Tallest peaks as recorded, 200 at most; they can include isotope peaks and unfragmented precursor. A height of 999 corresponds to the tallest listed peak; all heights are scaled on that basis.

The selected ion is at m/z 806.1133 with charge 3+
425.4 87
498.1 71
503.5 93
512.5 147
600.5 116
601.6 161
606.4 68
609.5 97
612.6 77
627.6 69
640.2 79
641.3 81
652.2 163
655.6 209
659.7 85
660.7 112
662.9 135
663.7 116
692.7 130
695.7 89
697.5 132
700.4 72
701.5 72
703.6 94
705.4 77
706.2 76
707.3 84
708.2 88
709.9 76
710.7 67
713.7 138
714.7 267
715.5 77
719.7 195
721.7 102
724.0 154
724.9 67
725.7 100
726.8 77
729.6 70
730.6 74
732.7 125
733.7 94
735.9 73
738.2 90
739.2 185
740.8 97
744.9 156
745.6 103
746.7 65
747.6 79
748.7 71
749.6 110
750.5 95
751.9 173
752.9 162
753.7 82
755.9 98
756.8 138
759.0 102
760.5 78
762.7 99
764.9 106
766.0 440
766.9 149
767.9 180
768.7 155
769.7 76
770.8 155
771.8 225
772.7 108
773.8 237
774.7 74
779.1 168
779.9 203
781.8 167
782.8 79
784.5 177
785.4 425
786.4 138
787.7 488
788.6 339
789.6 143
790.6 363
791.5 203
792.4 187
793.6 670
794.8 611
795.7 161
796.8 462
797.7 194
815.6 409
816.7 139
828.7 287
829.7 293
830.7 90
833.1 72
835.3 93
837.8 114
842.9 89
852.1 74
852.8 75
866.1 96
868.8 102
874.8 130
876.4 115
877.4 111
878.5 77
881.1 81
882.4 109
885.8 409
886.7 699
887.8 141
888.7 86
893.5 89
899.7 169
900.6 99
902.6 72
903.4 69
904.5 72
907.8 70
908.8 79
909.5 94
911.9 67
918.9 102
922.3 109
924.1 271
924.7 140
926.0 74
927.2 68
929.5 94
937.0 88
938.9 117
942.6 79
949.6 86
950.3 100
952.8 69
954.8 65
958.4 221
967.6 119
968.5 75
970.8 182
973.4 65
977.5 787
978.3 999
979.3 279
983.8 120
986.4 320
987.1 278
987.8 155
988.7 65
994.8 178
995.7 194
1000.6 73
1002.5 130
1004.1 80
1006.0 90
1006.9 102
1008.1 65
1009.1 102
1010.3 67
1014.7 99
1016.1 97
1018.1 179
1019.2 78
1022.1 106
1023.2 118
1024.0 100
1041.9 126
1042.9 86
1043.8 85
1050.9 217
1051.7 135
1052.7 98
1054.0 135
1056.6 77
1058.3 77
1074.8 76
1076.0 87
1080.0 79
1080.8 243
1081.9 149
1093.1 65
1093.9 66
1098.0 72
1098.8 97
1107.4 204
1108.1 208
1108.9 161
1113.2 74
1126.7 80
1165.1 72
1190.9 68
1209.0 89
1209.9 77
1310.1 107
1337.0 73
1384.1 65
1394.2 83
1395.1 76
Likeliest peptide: ILRPEWQAITQGHATLVQAQR (confidence 99%)
Modified residues: none; Molecular formula: C107H174N34O30; Calculated mass: 2415.3135 Da; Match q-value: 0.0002; Protein's organism: Selaginella moellendorffii; Measured neutral mass: 2415.318 Da; Order not shown by the fragments: I1-E5, W6-Q7, T10-Q11, G12-H13, T15-L16, Q18-R21
Marked peaks:
mz,ion
601.6,y5
815.6,y7
886.7,y8
1080.8,y10
655.6,y12^2
747.6,y14^2
609.5,b5
994.8,b8
1337.0,b11
766.0,b13^2
908.8,b16^2
958.4,b17^2
816.7,y7+i
887.8,y8+i
1081.9,y10+i

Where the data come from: This sample is of Selaginella moellendorffii origin. The sample: run type: fraction series; material: green tissue; extract: native protein extract, size exclusion chromatography; fraction: SEC fraction 23. Proteins were cut into peptides with trypsin. Data were collected on Orbitrap Fusion Lumos. The fragment scans are low resolution (about ±0.5 m/z).